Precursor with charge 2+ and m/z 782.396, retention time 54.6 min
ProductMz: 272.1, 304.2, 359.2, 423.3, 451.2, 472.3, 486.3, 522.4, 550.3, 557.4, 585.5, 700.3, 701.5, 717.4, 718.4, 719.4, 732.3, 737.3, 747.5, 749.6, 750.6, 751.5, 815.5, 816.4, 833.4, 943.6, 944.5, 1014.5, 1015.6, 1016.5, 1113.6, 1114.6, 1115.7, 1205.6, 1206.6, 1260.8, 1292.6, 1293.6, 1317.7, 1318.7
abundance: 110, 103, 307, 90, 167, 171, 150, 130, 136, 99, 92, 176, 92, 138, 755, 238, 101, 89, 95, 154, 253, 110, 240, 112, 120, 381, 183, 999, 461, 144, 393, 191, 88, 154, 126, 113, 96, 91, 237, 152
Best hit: M[Oxidation]VGFVAQDDILSPR (prob. 0.99)
Chemical formula: C68H110N18O22S
Intensity explained: 71%
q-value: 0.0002
Source protein: ABC transporter (TCDM_08166, V5D8T8)
Position in protein: 149-162
Protein's organism: Trypanosoma cruzi
Observed mass: 1562.777 Da
Order taken from the database: M1-V2, P13-R14
Assigned peaks:
mz,ion
1014.5,y9
1015.6,y9+i
1113.6,y10
943.6,y8
359.2,y3
815.5,y7
1317.7,y12
1114.6,y10+i
944.5,y8+i
700.3,y6
472.3,y4
451.2,b4
1205.6,b11
1318.7,y12+i
550.3,b5
522.4,a5
1206.6,b11+i
1260.8,y11
816.4,y7+i
272.1,y2
304.2,b3
732.3,b7-NH3
557.4,y10(2+)
1292.6,b12
585.5,y5
701.5,y6+i
1293.6,b12+i
423.3,a4

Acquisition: The sample originates from Trypanosoma cruzi Dm28c. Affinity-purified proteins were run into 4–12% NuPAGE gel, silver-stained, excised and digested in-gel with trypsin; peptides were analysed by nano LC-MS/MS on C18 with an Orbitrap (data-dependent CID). Peptides were produced with trypsin as the protease. Instrument | LTQ Orbitrap XL ETD. Fragment masses are of low resolution, good to about 0.5 m/z.